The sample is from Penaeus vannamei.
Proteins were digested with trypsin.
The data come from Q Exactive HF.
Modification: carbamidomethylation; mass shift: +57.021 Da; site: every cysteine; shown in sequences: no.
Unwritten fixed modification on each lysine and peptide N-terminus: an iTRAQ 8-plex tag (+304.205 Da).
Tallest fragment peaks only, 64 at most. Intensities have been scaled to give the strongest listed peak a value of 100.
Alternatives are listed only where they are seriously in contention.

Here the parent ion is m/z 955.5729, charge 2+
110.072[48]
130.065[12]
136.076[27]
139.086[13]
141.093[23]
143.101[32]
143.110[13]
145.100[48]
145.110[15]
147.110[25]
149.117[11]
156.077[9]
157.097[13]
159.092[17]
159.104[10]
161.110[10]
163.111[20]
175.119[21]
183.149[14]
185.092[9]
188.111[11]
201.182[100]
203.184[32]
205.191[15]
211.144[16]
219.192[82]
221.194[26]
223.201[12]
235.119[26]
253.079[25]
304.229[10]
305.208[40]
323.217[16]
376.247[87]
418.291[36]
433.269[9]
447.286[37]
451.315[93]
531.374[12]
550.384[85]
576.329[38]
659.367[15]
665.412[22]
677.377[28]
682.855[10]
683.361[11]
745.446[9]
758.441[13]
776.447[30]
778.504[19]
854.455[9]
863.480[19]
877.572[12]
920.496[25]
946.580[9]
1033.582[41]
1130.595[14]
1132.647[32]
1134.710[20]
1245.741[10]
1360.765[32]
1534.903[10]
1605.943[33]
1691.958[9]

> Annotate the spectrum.
y1 at 451.32 | y2 at 550.38 | y3 at 665.41 | y4 at 778.50 | y5 at 877.57 | y8 at 1134.71 | y12 at 1534.90 | b1 at 376.25 | b2 at 447.29 | b3 at 576.33 | b4 at 677.38 | b5 at 776.45 | b6 at 863.48 | b7 at 920.50 | b8 at 1033.58 | b9 at 1132.65 | b10 at 1245.74 | b11 at 1360.77 | b4-H2O at 659.37 | b5-H2O at 758.44 | precursor-H2O++ at 946.58

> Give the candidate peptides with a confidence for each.
AAETVSGLVLDVK (prob. 0.99)

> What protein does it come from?
Spermatogonial stem-cell renewal factor (C7M84_019389, A0A3R7P724), residues 587 to 599 (not unique: other genes encoding it, 1).

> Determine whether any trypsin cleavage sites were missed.
Missed sites: 0.